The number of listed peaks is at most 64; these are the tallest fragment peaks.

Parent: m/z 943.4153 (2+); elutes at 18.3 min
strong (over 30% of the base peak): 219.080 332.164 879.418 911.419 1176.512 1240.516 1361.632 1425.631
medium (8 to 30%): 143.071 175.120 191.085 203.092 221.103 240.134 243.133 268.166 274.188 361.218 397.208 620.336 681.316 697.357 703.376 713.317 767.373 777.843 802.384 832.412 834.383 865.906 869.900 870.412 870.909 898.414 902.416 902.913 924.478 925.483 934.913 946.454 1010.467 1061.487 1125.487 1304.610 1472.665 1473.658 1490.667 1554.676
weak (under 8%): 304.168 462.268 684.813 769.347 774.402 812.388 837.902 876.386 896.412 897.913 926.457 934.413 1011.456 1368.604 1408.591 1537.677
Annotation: 175.120 (y1 +R), 274.188 (y2 +V), 361.218 (y3 +S), 462.268 (y4 +T), 620.336 (y6 +GT), 767.373 (y7 +M[Oxidation]), 896.412 (y8 +E), 1010.467 (y9 +N), 1125.487 (y10 +D), 1240.516 (y11 +D), 1368.604 (y12 +K), 684.813 (y12^2), 1425.631 (y13 +G), 713.317 (y13^2), 1554.676 (y14 +E), 777.843 (y14^2), 834.383 (y15^2 +L), 869.900 (y16^2 +A), 219.080 (b2 +M[Oxidation]A), 332.164 (b3 +L), 876.386 (b8), 703.376 (y7-64), 832.412 (y8-64), 1061.487 (y10-64), 1176.512 (y11-64), 1304.610 (y12-64), 1361.632 (y13-64), 1408.591 (y13-17), 681.316 (y13-64^2), 1490.667 (y14-64), 802.384 (y15-64^2), 837.902 (y16-64^2), 268.166 (b3-64), 397.208 (b4-64), 697.357 (b7-64), 191.085 (a2), 304.168 (a3), 911.419 (precursor-64^2), 934.413 (precursor-18^2), 934.913 (precursor-17^2)
Candidates:
- M[Oxidation]ALEGKDDNEM[Oxidation]GTTSVR (99%)
Formula: C73H124N22O32S2
Mass error: -1.7 ppm
Intensity explained: 70%
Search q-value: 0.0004

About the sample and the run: Digestion was done with trypsin. Spectra were acquired by HCD fragmentation; the instrument was Q Exactive HF.